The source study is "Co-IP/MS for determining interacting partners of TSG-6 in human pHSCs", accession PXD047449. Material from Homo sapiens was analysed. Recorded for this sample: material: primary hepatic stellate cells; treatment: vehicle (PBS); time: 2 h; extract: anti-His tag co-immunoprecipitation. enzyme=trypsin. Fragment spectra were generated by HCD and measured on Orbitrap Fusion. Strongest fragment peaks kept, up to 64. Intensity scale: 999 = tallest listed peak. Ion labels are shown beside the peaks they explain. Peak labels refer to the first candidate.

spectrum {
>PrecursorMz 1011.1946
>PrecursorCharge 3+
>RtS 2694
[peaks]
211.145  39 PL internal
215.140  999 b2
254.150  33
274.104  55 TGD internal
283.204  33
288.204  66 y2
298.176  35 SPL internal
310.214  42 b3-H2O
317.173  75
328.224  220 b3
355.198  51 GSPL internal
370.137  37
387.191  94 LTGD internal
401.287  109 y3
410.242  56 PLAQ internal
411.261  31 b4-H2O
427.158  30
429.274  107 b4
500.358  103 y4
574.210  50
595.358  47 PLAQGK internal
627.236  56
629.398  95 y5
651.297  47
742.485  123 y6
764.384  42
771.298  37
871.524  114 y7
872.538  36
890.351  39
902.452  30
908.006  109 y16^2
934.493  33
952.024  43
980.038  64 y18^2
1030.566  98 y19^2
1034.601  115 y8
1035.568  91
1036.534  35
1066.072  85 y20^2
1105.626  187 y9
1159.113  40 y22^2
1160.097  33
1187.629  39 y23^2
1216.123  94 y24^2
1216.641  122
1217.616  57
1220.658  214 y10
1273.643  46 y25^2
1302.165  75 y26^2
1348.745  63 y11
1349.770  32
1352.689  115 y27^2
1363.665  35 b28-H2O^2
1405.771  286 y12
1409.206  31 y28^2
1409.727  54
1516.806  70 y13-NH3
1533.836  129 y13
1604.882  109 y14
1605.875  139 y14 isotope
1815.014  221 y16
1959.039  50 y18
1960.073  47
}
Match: TLLTGDGGGEATGSPLAQGKDAYELEVLLR (confidence 99%)
PTMs: none; Formula: C131H215N35O47; Monoisotopic mass: 3030.5510 Da; Error: +3.6 ppm; Share of listed intensity explained: 81%; Cleavages seen: 24 of 29; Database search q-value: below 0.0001; Source protein: Myosin phosphatase Rho-interacting protein (MPRIP, Q6WCQ1); Precursor neutral mass: 3030.562 Da; Stretches of unproven order: T1-L2, G9-E10, G13-S14, P15-L16, L29-R30